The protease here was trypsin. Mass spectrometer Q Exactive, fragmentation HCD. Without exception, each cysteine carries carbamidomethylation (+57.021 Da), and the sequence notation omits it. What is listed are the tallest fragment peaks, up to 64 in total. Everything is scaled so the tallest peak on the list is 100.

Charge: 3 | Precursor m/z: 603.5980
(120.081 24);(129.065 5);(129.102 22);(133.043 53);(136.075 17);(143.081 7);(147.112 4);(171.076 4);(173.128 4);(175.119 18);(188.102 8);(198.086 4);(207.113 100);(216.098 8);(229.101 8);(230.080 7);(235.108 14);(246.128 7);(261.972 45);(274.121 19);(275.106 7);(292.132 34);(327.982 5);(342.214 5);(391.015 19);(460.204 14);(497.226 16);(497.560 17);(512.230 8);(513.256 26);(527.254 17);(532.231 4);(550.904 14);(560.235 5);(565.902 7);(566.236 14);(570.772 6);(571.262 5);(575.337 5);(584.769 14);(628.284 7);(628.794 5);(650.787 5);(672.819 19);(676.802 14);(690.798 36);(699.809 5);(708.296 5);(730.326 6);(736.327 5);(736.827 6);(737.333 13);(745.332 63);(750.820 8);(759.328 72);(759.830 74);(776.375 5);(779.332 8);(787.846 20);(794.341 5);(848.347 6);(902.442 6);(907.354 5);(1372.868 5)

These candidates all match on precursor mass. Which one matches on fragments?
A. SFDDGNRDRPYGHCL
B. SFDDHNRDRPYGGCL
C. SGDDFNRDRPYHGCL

Option: A; peptide: SFDDGNRDRPYGHCL.

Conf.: firm
Fragment annotation:
mz,ion
207.113,a2
759.830,b13++ M+1
759.328,b13++
133.043,immonium C(cam)
690.798,b12++
292.132,y2
120.081,immonium F
787.846,y13++
672.819,y11++
274.121,y2-H2O
136.075,immonium Y
235.108,b2
779.332,y13-NH3++
750.820,b13-NH3++
730.326,y12++
902.442,y7
907.354,b8
532.231,b9++